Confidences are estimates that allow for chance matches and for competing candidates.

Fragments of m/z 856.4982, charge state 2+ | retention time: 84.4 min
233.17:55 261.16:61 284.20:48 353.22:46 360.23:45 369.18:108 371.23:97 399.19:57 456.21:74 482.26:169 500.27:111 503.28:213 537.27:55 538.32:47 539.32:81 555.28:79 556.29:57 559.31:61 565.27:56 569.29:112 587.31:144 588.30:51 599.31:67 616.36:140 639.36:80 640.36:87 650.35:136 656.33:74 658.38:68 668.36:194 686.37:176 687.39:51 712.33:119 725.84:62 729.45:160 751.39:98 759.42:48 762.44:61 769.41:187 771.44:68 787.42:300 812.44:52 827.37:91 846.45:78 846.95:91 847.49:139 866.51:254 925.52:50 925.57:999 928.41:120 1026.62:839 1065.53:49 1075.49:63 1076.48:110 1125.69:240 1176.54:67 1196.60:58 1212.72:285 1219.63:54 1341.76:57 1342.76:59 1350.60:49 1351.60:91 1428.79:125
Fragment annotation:
b3	284.20
b4-H2O	353.22
b4	371.23
b5-H2O	482.26
b5	500.27
y4	503.28
int. PVLLD	538.32
a6	559.31
b6-H2O	569.29
b6	587.31
y5	616.36
a7	658.38
b7-H2O	668.36
b7	686.37
y6	729.45
a8	759.42
y14-H2O²⁺	762.44
b8-H2O	769.41
y14²⁺	771.44
b8	787.42
prec-H2O²⁺	847.49
y8	925.57
y9	1026.62
y10	1125.69
y11	1212.72
y12	1341.76
y12 iso1	1342.76
y13	1428.79
Candidate: GLLSESVTPVLLDLQK
Confidence: more likely than not
Other possibilities: GLLSESVTPVLLDIQK (less likely)
I/L variants: identical fragment masses.
Likely also present: IFVSSTFTDFFNER (2+), giving b2 261.16, b3 360.23, y4 565.27, y6 827.37, y7 928.41, y8 1075.49, y9 1176.54, y11 1350.60

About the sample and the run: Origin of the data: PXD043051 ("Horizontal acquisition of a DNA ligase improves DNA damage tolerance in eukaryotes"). The analysed material came from Adineta vaga. Conditions of this sample: material: whole animal soluble protein extract. Protease for the digest: trypsin. Source instrument: timsTOF Pro.